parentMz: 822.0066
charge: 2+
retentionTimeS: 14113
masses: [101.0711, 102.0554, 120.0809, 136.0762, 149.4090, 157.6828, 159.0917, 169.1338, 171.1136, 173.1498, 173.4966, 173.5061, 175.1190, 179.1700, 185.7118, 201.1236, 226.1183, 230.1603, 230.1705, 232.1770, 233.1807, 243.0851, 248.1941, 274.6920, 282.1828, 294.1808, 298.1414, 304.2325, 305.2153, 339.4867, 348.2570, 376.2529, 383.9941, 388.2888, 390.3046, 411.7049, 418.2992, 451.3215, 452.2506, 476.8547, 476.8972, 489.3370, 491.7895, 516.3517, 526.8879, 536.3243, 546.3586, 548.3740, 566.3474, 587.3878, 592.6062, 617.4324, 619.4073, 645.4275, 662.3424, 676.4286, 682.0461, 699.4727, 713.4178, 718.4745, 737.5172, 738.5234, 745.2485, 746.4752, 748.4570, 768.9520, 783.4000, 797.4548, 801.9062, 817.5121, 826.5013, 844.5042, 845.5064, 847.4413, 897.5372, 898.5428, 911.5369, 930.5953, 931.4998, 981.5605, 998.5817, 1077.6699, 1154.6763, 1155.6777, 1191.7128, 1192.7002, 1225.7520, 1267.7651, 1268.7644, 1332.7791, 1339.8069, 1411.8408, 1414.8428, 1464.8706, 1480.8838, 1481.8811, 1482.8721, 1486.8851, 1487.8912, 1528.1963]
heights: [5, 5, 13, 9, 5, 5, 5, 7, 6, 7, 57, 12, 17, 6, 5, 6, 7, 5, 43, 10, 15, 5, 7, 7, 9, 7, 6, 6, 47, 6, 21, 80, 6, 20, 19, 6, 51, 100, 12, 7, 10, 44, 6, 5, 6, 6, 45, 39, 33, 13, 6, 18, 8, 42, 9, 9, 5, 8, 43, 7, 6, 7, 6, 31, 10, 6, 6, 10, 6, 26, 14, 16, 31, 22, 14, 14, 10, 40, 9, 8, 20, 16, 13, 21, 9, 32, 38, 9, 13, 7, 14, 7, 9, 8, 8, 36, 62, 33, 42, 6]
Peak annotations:
mz,ion
451.32,y1
566.35,y2
713.42,y3
826.50,y4
1154.68,y7
1267.77,y8
376.25,b1
489.34,b2
817.51,b5
930.60,b6
1077.67,b7
1192.70,b8
348.26,a1
120.08,imm F
305.22,cleaved tag
1268.76,y8 iso1
Ranking:
1. [+304.2071]-ALNTILFDK[+304.2071]: 55%
2. [+304.2071]-ANLTILFDK[+304.2071]: 20%
3. another sequence or form: 25%

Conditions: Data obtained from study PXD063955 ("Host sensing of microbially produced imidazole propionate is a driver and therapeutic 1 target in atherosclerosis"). Sample from Mus musculus. Digestion: trypsin. The instrument was Orbitrap Fusion, and the fragmentation method was HCD.